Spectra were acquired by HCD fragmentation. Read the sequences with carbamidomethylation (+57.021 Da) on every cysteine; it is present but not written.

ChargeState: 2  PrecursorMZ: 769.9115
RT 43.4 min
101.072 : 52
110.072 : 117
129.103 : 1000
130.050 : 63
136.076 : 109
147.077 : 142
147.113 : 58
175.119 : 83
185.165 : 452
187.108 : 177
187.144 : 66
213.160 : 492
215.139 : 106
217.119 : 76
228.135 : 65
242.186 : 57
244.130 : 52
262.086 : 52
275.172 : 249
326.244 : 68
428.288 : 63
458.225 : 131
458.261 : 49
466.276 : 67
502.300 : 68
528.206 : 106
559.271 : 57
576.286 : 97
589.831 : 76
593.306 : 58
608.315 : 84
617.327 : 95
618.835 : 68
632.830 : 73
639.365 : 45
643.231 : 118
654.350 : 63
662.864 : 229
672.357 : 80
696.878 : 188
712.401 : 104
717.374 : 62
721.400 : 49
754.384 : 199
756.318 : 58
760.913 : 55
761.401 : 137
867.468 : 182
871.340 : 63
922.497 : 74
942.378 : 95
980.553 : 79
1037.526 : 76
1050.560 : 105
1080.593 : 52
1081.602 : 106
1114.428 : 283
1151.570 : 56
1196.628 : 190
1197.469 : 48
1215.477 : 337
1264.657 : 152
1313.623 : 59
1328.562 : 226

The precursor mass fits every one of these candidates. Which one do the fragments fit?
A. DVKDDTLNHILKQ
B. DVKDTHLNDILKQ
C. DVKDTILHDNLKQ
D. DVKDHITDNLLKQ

Option C: DVKDTILHDNLKQ.

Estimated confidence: secure
Fragment assignments: {"y1": 147.077, "y2": 275.172, "y4": 502.300, "y5": 617.327, "y6": 754.384, "y7": 867.468, "y8": 980.553, "y9": 1081.602, "y10": 1196.628, "y11²⁺": 662.864, "y12²⁺": 712.401, "b4": 458.225, "b5": 559.271, "b6": 672.357, "b8": 922.497, "b9": 1037.526, "b10": 1151.570, "b10²⁺": 576.286, "b11": 1264.657, "b11²⁺": 632.830, "b12²⁺": 696.878, "y1-NH3": 130.050, "b6-H2O": 654.350, "a2": 187.108, "parent-H2O²⁺": 760.913, "parent-NH3²⁺": 761.401, "internal KDTI": 458.261, "immonium Q": 101.072, "immonium H": 110.072}